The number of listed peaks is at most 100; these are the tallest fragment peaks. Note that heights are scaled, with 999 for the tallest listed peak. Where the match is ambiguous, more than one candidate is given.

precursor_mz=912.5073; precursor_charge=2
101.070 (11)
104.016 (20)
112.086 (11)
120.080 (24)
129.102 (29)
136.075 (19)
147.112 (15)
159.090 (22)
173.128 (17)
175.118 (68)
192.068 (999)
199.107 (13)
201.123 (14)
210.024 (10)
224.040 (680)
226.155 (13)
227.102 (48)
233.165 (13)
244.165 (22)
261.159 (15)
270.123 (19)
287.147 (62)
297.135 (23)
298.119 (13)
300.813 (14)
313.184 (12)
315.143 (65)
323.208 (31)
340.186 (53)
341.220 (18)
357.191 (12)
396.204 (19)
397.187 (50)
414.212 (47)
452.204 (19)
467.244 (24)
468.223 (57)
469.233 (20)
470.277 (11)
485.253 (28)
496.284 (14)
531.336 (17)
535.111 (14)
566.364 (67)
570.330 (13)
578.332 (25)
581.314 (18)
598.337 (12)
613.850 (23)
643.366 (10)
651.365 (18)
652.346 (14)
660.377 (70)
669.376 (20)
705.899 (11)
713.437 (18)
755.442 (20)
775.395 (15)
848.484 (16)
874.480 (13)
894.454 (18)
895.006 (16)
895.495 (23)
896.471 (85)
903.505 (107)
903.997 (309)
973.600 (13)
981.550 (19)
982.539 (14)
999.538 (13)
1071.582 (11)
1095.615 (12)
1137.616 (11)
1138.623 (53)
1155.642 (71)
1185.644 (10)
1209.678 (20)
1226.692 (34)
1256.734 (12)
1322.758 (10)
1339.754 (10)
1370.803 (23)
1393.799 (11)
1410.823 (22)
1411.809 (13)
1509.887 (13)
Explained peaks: 101.070 a(1); 112.086 R-NH3 immonium; 159.090 W immonium; 175.118 y(1); 287.147 a(2); 297.135 b(2)-H2O; 298.119 b(2)-NH3; 315.143 b(2); 357.191 int(WVA); 396.204 b(3)-H2O; 397.187 b(3)-NH3; 414.212 b(3); 467.244 b(4)-H2O; 468.223 b(4)-NH3; 470.277 int(WVAL); 485.253 b(4); 531.336 y(4); 578.332 y(10)²⁺; 581.314 b(5)-NH3; 598.337 b(5); 613.850 y(11)²⁺; 651.365 b(6)-H2O; 652.346 b(6)-NH3; 660.377 y(5); 669.376 b(6); 705.899 y(13)²⁺; 755.442 y(14)²⁺; 775.395 y(6); 848.484 y(15)²⁺; 874.480 y(7); 903.505 parent-H2O²⁺; 903.997 parent-NH3²⁺; 1137.616 y(10)-H2O; 1138.623 y(10)-NH3; 1155.642 y(10); 1209.678 y(11)-NH3; 1226.692 y(11); 1322.758 y(12)-NH3; 1339.754 y(12); 1393.799 y(13)-NH3; 1410.823 y(13); 1509.887 y(14)
Best candidate: QWVALAPLAVDESLRR (0.99)
Theoretical neutral mass: 1823.0054 Da | Bonds covered: 11 of 15 | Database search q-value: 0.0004 | Neutral mass: 1823.000 Da | Order taken from the database: P7-A9, S13-R15

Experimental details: Digestion of the proteins employed trypsin. For these measurements the instrument was Q Exactive HF.